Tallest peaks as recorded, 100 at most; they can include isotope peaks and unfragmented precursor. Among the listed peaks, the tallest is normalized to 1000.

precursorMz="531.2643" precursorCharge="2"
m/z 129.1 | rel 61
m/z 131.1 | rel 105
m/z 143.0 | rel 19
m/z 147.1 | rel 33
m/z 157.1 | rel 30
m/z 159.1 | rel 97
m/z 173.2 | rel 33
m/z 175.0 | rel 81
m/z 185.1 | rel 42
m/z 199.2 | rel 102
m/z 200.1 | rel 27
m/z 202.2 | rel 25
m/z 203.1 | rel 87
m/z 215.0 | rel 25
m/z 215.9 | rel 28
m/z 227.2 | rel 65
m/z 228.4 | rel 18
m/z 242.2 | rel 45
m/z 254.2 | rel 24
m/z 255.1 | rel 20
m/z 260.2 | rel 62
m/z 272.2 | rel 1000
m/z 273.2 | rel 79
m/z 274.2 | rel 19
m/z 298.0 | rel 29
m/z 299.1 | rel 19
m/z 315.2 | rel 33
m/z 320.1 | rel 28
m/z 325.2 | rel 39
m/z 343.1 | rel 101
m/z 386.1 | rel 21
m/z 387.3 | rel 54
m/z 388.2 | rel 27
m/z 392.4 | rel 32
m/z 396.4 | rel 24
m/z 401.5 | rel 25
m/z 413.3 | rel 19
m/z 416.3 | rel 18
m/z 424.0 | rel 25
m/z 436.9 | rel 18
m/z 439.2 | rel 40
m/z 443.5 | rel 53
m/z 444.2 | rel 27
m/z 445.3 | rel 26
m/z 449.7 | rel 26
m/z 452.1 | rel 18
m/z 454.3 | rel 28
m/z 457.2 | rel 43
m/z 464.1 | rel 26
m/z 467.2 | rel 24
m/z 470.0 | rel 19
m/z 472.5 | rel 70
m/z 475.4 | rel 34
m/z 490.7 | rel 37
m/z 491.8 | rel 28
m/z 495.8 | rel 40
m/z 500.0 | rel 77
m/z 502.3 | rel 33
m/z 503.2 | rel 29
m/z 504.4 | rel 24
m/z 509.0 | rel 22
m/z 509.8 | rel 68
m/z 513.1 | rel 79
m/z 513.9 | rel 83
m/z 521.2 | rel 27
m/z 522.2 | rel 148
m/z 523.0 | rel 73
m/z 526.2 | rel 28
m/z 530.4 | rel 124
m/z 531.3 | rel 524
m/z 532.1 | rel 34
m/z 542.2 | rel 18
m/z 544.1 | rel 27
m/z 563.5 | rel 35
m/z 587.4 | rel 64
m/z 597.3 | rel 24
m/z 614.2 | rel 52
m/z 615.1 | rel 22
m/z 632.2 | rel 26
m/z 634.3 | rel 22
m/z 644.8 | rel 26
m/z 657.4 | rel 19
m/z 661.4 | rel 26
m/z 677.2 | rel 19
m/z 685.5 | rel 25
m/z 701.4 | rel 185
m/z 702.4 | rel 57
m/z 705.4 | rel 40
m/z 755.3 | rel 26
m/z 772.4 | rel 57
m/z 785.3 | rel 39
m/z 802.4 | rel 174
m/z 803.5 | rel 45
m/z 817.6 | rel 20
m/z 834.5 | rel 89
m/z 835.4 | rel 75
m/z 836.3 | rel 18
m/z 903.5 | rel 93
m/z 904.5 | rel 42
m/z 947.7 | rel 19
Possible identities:
#1 SATTNSIDPR - 99%
Formula: C42H72N14O18
Theoretical neutral mass: 1060.5149 Da
Matched intensity: 42%
Backbone bonds with an ion: 7 of 9
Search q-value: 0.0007
Precursor neutral mass: 1060.514 Da
Fragment annotation: a_2 = 131.1 | y_1-H2O = 157.1 | b_2 = 159.1 | y_1 = 175.0 | b_3-H2O = 242.2 | b_3 = 260.2 | y_2 = 272.2 | b_4-H2O = 343.1 | y_3 = 387.3 | b_5-H2O = 457.2 | p-H2O++ = 522.2 | y_5 = 587.4 | y_6 = 701.4 | y_6 isotope = 702.4 | b_8-H2O = 772.4 | y_7 = 802.4 | y_7 isotope = 803.5 | y_8 = 903.5 | y_8 isotope = 904.5

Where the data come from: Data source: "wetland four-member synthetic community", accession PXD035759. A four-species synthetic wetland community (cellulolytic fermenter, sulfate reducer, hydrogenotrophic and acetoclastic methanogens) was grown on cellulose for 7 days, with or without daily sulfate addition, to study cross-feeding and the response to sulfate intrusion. Sample conditions: organism: Ruminiclostridium cellulolyticum + Desulfovibrio vulgaris + Methanospirillum hungatei + Methanosaeta concilii; strain: H10 + Hildenborough + JF-1 + GP6; material: cells (quad-culture cell pellet); medium: modified VM medium with 10 g/L cellulose. The enzyme used for digestion was trypsin. Precursors were fragmented using HCD; instrument: LTQ Orbitrap Elite. Expect fragment mass errors of up to 0.5 m/z.